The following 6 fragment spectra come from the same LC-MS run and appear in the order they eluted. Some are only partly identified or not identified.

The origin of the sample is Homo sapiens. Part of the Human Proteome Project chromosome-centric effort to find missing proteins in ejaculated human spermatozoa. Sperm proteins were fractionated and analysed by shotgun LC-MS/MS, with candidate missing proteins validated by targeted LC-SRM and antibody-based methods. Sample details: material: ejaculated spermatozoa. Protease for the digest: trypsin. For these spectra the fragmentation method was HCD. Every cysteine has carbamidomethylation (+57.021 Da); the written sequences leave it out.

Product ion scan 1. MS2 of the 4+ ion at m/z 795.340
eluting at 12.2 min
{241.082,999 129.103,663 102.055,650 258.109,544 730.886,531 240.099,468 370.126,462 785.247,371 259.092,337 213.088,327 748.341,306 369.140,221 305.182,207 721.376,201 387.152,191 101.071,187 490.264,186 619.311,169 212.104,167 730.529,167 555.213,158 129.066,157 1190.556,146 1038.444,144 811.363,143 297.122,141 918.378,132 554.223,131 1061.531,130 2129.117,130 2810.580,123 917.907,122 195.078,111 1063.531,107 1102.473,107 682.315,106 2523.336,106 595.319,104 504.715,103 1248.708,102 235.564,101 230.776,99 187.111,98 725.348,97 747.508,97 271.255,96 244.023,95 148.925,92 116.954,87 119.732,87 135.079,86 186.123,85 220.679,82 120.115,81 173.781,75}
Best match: QEEGQKQEEQ[Deamidated]EEEQEEEGKQEEGQGTK (0.40) or QEEGQKQ[Deamidated]EEQEEEQEEEGKQEEGQGTK (0.30) or QEEGQKQEEQEEEQ[Deamidated]EEEGKQEEGQGTK (0.15) or QEEGQKQEEQEEEQEEEGKQEEGQGTK picked at isotope +1 (0.05)
Peaks accounted for for the leading candidate:
101.07  a1
102.06  imm. E
129.10  y1-H2O
186.12  int. GK
240.10  b2-H2O
241.08  b2-NH3
258.11  b2
259.09  int. EE
305.18  y3
369.14  b3-H2O
370.13  b3-NH3
387.15  b3
490.26  y5
554.22  b5-H2O
555.21  b5-NH3
619.31  y6
682.32  b6-H2O
748.34  y7
811.36  b7-NH3
917.91  y16^2
1038.44  y18-NH3^2
1061.53  y10
1102.47  y19-H2O^2
1190.56  y11

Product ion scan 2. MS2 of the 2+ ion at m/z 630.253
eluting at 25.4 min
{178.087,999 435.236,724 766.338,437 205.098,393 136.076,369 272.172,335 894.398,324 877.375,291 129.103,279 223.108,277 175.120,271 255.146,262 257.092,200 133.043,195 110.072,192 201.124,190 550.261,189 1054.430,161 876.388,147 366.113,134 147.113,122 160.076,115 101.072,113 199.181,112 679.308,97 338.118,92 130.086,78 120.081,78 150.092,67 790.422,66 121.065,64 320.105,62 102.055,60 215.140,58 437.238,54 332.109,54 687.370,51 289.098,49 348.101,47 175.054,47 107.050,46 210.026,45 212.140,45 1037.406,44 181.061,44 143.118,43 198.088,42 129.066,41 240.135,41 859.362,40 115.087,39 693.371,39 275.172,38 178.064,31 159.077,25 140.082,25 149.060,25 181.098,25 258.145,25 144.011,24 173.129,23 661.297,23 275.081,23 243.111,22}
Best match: [Acetyl]-YCQSEDYPR (0.99)
Calculated monoisotopic mass: 1258.4925 Da | Order taken from the database: none
Peaks accounted for:
101.07  imm. Q
102.06  imm. E
133.04  imm. C(cam)
136.08  imm. Y
175.12  y1
178.09  a1
255.15  y2-NH3
272.17  y2
289.10  int. CQ
332.11  int. SED
338.12  a2
348.10  b2-H2O
366.11  b2
435.24  y3
550.26  y4
661.30  y5-H2O
679.31  y5
766.34  y6
876.39  y7-H2O
877.38  y7-NH3
894.40  y7
1037.41  y8-NH3
1054.43  y8

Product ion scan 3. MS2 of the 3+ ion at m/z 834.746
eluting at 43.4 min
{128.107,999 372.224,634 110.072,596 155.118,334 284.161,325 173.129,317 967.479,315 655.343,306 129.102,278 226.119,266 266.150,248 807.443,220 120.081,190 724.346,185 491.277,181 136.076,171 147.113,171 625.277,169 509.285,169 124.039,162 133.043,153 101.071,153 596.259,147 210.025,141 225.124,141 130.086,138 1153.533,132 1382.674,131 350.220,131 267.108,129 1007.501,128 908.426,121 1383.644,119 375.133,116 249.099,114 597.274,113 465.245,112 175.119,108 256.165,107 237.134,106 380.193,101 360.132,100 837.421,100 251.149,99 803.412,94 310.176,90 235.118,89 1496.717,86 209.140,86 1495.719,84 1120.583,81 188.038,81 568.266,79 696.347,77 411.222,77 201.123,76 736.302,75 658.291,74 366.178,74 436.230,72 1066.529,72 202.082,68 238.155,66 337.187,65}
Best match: [Acetyl]-LQCVDLHVISNDVCAQVHPQK (0.99)
Calculated monoisotopic mass: 2501.2155 Da | Order taken from the database: L1-Q2, C3-D5, L6-H7, S10-V13, A15-V17, P19-Q20
Peaks accounted for:
101.07  imm. Q
110.07  imm. H
128.11  a1
129.10  y1-H2O
130.09  y1-NH3
133.04  imm. C(cam)
147.11  y1
173.13  int. IS-CO
201.12  int. IS
202.08  int. SN
209.14  int. HV-CO
226.12  int. PQ
235.12  int. HP
237.13  int. HV
251.15  int. LH
256.17  a2
266.15  b2-H2O
284.16  b2
350.22  int. LHV
360.13  int. CAQ
366.18  int. DLH
372.22  y3
375.13  int. CVD
436.23  int. AQVH
465.25  int. VDLH
491.28  y4-H2O
509.29  y4
658.29  b5
807.44  y7
908.43  b7
967.48  y8
1007.50  b8
1120.58  b9

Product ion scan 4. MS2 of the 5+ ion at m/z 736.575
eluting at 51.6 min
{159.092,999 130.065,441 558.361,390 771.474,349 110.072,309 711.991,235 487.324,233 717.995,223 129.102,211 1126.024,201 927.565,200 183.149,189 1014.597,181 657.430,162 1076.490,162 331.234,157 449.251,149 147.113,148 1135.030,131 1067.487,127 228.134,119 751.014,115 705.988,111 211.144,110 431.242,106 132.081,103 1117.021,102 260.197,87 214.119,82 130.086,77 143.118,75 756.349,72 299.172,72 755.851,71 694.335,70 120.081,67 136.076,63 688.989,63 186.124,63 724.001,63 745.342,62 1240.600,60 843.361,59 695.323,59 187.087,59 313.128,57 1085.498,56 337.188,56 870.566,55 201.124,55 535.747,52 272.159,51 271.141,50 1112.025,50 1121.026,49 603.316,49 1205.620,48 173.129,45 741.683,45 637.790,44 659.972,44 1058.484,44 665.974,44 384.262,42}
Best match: [Acetyl]-LGVHPTSCHGWIIGEHGDSSVPLWSGVNVAGVALK (0.90)
Calculated monoisotopic mass: 3677.8413 Da | Order taken from the database: L1-H4, P5-W11, I13-D18, P22-W24, G26-V27, G31-V32
Peaks accounted for:
110.07  imm. H
129.10  y1-H2O
130.09  y1-NH3
147.11  y1
159.09  imm. W
183.15  int. PL-CO
186.12  int. VN-CO
211.14  int. PL
214.12  int. VN
228.13  int. VAG
260.20  y2
271.14  int. GVN
299.17  int. AGVA
331.23  y3
431.24  b4-H2O
449.25  b4
487.32  y5
535.75  b10-H2O^2
558.36  y6
637.79  b11^2
657.43  y7
665.97  b18^3
694.34  b12^2
724.00  b20^3
771.47  y8
927.57  y10
1014.60  y11
1076.49  b20-H2O^2
1085.50  b20^2
1126.02  b21-H2O^2
1135.03  b21^2

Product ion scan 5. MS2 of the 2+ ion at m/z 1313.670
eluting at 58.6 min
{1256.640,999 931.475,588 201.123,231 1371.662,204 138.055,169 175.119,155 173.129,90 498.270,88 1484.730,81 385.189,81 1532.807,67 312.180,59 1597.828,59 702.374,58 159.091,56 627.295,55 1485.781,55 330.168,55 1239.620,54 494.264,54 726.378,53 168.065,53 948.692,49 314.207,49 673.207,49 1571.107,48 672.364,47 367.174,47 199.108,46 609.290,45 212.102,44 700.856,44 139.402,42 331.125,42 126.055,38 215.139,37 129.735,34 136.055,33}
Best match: SILTDNPTWIIDPIDGTTNFVHR picked at isotope +1 (0.90)
Calculated monoisotopic mass: 2624.3235 Da | Order taken from the database: S1-I2, T4-W9, P13-D15, G16-T18, N19-V21
Peaks accounted for:
159.09  imm. W
173.13  a2
175.12  y1
199.11  int. PT
201.12  b2
212.10  int. NP
215.14  int. LT
312.18  y2
314.21  b3
330.17  int. LTD
331.13  int. TDN
367.17  int. PTW-H2O
385.19  int. PTW
498.27  int. PTWI
627.30  b6-NH3
672.36  y5
726.38  int. PTWIID
931.48  y8
1239.62  y11-NH3
1256.64  y11
1371.66  y12
1484.73  y13
1597.83  y14

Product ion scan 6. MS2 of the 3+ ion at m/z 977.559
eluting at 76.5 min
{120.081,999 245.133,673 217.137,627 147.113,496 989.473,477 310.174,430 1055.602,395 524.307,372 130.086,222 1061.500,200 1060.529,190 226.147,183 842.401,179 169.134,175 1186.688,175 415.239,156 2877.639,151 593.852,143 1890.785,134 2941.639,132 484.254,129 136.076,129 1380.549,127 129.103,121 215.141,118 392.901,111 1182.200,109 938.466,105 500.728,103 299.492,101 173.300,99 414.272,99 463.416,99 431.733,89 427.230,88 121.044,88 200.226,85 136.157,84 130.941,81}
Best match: IMLGISLMTLLLFVVLLAFCSATLYK (0.90)
Calculated monoisotopic mass: 2929.6499 Da | Order taken from the database: I1-M2, L3-G4, I5-L11, L12-L17, C20-A22, T23-L24
Peaks accounted for:
120.08  imm. F
129.10  y1-H2O
130.09  y1-NH3
136.08  imm. Y
147.11  y1
215.14  int. TL
217.14  a2
245.13  b2
310.17  y2
415.24  b4
524.31  y4
842.40  y7
989.47  y8
1055.60  b10-H2O
1060.53  y9
1186.69  b11